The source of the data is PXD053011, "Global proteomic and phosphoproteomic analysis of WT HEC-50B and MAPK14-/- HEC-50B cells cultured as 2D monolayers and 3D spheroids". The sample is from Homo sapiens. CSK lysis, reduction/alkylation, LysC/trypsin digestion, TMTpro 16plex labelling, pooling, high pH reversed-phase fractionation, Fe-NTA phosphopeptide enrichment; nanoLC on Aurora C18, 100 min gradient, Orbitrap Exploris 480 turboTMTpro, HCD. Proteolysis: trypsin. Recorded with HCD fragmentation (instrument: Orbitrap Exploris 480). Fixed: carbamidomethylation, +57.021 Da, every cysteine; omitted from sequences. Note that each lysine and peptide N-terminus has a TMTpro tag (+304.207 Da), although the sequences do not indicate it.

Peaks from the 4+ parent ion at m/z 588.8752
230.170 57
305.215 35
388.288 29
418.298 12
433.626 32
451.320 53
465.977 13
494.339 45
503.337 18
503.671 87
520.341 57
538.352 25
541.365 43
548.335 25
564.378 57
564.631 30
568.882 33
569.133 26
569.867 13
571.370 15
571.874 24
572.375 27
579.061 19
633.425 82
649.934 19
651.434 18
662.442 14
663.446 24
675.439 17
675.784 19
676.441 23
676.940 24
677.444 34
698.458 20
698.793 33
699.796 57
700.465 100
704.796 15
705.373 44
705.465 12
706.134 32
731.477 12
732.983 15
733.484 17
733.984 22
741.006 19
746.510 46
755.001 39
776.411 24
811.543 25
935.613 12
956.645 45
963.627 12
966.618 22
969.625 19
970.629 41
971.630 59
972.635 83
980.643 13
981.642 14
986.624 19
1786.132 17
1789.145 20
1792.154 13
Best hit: KKEPLIIS[Phospho]K (confidence 85%); KKEPLILS[Phospho]K (confidence 15%)
PTMs: phosphorylation on S8; Precursor error: +0.7 ppm; Intensity explained: 36%; Precursor neutral mass: 2351.472 Da; Residues the ladder does not order: K1-E3
Identified fragments (first sequence): cleaved tag 305.215, b3^3 433.626, y1 451.320, b4^3 465.977, b5^3 503.671, y2-H3PO4 520.341, b6^3 541.365, prec-H3PO4^4 564.378, prec-H3PO4^4 iso1 564.631, b7^3 579.061, y3-H3PO4 633.425, b3^2 649.934, b4^2 698.458, y4-H3PO4 746.510, b5^2 755.001, b6^2 811.543, y6-H3PO4 956.645